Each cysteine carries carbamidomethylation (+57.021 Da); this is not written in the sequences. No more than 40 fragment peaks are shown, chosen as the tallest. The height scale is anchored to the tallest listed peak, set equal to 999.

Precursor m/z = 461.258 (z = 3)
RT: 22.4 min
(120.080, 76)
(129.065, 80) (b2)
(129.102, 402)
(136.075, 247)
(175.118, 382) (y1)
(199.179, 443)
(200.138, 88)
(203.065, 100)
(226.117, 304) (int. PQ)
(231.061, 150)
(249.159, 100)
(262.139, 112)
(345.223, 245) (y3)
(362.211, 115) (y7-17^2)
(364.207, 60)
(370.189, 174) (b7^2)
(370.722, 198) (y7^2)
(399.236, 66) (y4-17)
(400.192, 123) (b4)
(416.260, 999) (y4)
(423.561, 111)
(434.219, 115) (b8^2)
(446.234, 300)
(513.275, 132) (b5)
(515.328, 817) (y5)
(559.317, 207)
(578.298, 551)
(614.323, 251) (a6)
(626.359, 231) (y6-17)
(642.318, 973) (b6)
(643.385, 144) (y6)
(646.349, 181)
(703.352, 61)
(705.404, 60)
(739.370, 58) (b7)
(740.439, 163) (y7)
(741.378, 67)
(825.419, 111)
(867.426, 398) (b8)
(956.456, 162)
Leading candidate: GADRLEPQVAAVR
Chance of being right: 99%
Molecular formula: C58H100N20O19
Theoretical neutral mass: 1380.7474 Da
Matched intensity: 62%
Cleavages seen: 9 of 12

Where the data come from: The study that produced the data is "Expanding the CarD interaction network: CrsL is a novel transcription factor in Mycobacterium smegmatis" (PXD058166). The sample was sourced from Mycolicibacterium smegmatis. Sample details: material: cells; genotype: ApeB-FLAG; treatment: anhydrotetracycline induction; dose: 10 ng/mL anhydrotetracycline; time: stationary phase (24 h); medium: Middlebrook 7H9 with 0.2% glycerol and 0.05% Tween 80; extract: anti-FLAG immunoprecipitation eluate. Enzyme: trypsin. Fragmentation was carried out by HCD, with Orbitrap Fusion Lumos as the instrument.